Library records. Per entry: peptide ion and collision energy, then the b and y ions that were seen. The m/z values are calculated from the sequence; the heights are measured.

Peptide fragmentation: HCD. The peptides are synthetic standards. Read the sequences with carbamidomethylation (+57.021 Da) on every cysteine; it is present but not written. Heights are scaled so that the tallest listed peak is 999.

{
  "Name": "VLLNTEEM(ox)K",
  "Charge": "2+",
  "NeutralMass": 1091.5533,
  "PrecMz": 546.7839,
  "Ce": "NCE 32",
  "ions": [[147.113, 394, "y1"], [213.160, 999, "b2"], [294.148, 147, "y2"], [326.244, 96, "b3"], [423.191, 116, "y3"], [440.708, 136, "y7²⁺"], [497.250, 82, "y8²⁺"], [552.233, 94, "y4"], [653.281, 270, "y5"], [767.324, 544, "y6"], [880.408, 843, "y7"], [993.492, 116, "y8"]]
}

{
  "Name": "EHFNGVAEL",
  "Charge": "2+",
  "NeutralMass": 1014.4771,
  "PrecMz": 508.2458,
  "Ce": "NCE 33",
  "ions": [[132.102, 999, "y1"], [261.145, 73, "y2"], [267.109, 479, "b2"], [332.182, 37, "y3"], [414.177, 521, "b3"], [528.220, 62, "b4"], [585.242, 420, "b5"], [684.310, 480, "b6"], [755.347, 420, "b7"], [884.390, 154, "b8"]]
}

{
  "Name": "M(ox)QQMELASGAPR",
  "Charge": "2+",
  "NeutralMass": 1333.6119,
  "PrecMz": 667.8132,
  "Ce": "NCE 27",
  "ions": [[175.119, 37, "y1"], [272.172, 370, "y2"], [276.101, 711, "b2"], [343.209, 72, "y3"], [400.230, 244, "y4"], [404.160, 570, "b3"], [466.237, 9, "y9²⁺"], [487.262, 589, "y5"], [530.266, 22, "y10²⁺"], [535.200, 178, "b4"], [558.299, 704, "y6"], [594.296, 16, "y11²⁺"], [664.243, 156, "b5"], [671.383, 634, "y7"], [777.327, 82, "b6"], [800.426, 729, "y8"], [848.364, 63, "b7"], [931.467, 999, "y9"], [935.396, 23, "b8"], [992.418, 8, "b9"], [1059.525, 875, "y10"], [1063.455, 43, "b10"], [1187.584, 68, "y11"]]
}

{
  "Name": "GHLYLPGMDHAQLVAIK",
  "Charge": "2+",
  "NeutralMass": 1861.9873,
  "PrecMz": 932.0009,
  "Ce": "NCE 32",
  "ions": [[147.113, 72, "y1"], [195.088, 780, "b2"], [260.197, 45, "y2"], [308.172, 999, "b3"], [331.234, 84, "y3"], [430.302, 42, "y4"], [471.235, 607, "b4"], [584.319, 414, "b5"], [640.345, 104, "y12²⁺"], [660.811, 118, "b12²⁺"], [671.445, 65, "y6"], [696.887, 31, "y13²⁺"], [717.353, 108, "b13²⁺"], [742.482, 71, "y7"], [766.888, 34, "b14²⁺"], [802.406, 85, "b15²⁺"], [879.541, 109, "y8"], [994.568, 28, "y9"], [1182.630, 79, "y11"], [1279.683, 884, "y12"], [1392.767, 129, "y13"], [1532.768, 40, "b14"], [1555.830, 111, "y14"], [1668.914, 42, "y15"]]
}

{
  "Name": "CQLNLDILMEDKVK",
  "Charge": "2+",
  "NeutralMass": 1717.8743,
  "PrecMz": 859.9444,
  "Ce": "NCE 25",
  "ions": [[147.113, 208, "y1"], [289.096, 999, "b2"], [374.276, 237, "y3"], [402.181, 613, "b3"], [516.224, 230, "b4"], [618.346, 289, "y5"], [629.308, 264, "b5"], [715.900, 197, "y12²⁺"], [744.334, 298, "b6"], [749.386, 287, "y6"], [857.419, 126, "b7"], [862.470, 459, "y7"], [975.554, 418, "y8"], [1090.581, 750, "y9"], [1203.665, 326, "y10"], [1317.708, 860, "y11"], [1345.613, 153, "b11"], [1430.792, 630, "y12"]]
}